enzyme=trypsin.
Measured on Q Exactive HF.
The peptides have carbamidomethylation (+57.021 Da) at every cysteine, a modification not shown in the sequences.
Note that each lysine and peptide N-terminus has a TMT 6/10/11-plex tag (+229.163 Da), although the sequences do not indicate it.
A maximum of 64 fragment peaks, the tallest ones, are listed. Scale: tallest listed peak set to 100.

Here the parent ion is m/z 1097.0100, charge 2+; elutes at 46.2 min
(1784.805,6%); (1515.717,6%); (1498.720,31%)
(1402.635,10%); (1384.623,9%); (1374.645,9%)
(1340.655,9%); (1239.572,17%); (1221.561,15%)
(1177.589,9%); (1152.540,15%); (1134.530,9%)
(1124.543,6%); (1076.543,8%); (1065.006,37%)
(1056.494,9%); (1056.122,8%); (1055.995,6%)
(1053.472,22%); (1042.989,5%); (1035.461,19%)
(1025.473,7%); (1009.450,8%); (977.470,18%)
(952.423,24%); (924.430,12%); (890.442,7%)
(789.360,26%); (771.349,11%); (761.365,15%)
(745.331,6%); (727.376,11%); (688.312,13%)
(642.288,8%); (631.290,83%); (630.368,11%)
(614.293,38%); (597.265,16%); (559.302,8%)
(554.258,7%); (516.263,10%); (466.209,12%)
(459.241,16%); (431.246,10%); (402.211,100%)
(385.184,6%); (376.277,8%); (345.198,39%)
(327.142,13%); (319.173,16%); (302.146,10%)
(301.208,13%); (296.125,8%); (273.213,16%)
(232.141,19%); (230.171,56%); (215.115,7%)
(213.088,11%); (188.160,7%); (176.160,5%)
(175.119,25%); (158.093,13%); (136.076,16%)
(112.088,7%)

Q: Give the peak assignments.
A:
112.09 imm. R-17
136.08 imm. Y
158.09 y(1)-17
175.12 y(1)
213.09 internal-PD
215.12 y(2)-17
230.17 whole tag
232.14 y(2)
302.15 y(3)-17
319.17 y(3)
345.20 b(1)
402.21 y(4)-64
431.25 a(2)
459.24 b(2)
466.21 y(4)
516.26 b(3)
614.29 y(6)-64
631.29 b(4)
688.31 b(5)
727.38 y(7)-64
761.37 a(6)
771.35 b(6)-18
789.36 b(6)
890.44 y(8)-64
924.43 a(7)
952.42 b(7)
977.47 y(9)-64
1025.47 a(8)
1035.46 b(8)-18
1053.47 b(8)
1065.01 p-64^2
1076.54 y(10)-64
1124.54 a(9)
1134.53 b(9)-18
1152.54 b(9)
1177.59 y(11)-64
1221.56 b(10)-18
1239.57 b(10)
1340.66 y(12)-64
1374.65 a(11)
1384.62 b(11)-18
1402.64 b(11)
1498.72 y(14)-64
1515.72 b(12)
1784.81 y(17)-64

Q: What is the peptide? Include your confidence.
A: DNGDGTYTVSYLPDM(ox)SGR
Reliability: high

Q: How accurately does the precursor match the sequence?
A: A theoretical m/z of 1097.0020 puts the error at +7.3 ppm.

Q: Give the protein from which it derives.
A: Filamin-C (Flnc, Q8VHX6), residues 1593 to 1610.